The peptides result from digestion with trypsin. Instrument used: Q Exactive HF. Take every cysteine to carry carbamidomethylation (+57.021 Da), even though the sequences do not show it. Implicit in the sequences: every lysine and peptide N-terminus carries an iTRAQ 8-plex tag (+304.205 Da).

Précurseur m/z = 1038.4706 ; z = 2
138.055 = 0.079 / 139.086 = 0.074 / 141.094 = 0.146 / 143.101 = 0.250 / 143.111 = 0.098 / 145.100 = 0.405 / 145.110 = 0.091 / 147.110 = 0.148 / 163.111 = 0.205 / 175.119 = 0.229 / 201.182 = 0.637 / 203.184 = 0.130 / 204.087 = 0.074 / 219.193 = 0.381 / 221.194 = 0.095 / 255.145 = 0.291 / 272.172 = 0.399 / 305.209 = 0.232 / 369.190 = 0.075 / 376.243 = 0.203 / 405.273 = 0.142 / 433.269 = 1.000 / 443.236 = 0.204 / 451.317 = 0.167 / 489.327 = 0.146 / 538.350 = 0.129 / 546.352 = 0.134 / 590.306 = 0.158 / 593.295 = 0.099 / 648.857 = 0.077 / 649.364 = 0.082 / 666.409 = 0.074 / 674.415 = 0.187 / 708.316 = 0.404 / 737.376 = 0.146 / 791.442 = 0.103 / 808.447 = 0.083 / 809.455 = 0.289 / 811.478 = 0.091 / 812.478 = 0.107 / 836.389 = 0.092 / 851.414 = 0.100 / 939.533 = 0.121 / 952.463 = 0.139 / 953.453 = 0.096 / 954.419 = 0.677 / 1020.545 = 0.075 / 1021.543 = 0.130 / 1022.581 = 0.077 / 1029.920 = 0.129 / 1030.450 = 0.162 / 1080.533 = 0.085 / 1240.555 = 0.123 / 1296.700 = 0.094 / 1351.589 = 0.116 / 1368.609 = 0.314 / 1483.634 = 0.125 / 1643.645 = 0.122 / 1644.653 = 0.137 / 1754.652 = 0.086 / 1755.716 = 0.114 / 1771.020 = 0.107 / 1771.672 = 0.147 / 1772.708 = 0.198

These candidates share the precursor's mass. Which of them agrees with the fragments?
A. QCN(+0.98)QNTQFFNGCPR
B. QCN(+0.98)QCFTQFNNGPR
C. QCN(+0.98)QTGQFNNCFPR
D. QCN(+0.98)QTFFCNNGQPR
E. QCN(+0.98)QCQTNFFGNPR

Answer: E
Per candidate, the matched b and y ions number 10 for A, 12 for B, 11 for C, 10 for D and 15 for E.

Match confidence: very high
Assigned peaks:
y1: 175.119
y2-NH3: 255.145
y2: 272.172
y3-NH3: 369.190
a1: 405.273
b1: 433.269
y4: 443.236
y5: 590.306
b2: 593.295
y6: 737.376
b4: 836.389
y7: 851.414
y8: 952.463
y9: 1080.533
y10: 1240.555
y11-NH3: 1351.589
y11: 1368.609
y12: 1483.634
y13: 1643.645
y13 M+1: 1644.653